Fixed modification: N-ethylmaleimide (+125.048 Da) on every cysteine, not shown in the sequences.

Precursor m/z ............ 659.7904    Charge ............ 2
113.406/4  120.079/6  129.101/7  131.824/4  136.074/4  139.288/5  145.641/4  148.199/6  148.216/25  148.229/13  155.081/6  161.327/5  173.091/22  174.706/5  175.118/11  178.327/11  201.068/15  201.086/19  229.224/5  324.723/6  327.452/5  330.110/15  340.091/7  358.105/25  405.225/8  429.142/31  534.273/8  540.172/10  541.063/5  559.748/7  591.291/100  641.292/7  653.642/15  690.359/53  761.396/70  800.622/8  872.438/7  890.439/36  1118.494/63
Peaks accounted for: 591.291 [y5], 761.396 [y7], 1118.494 [y9], 690.359 [y6], 890.439 [y8], 429.142 [b3], 358.105 [internal EC], 173.091 [a2], 201.086 [b2], 330.110 [internal EC-28], 175.118 [y1], 540.172 [b4-18], 534.273 [y4], 405.225 [y3], 559.748 [y9(2+)]
Best match: AECEAVGEVMR, probability 99%
Chemical formula: C53H87N15O20S2 | Calculated monoisotopic mass: 1317.5693 Da | Share of listed intensity explained: 72% | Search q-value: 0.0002 | Measured neutral mass: 1317.566 Da

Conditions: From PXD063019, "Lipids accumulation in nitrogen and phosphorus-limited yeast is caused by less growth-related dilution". Species listed for the study: Yarrowia lipolytica and Rhodotorula toruloides. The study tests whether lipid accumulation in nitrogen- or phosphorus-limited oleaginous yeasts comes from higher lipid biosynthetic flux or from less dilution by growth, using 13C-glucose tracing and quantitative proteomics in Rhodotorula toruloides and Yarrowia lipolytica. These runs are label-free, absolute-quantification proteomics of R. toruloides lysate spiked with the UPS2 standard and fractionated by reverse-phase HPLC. Sample conditions: strain: IFO0880; material: cells; method: label-free data-dependent acquisition, Orbitrap Fusion Lumos. The protease here was trypsin. How were the ions fragmented? By HCD.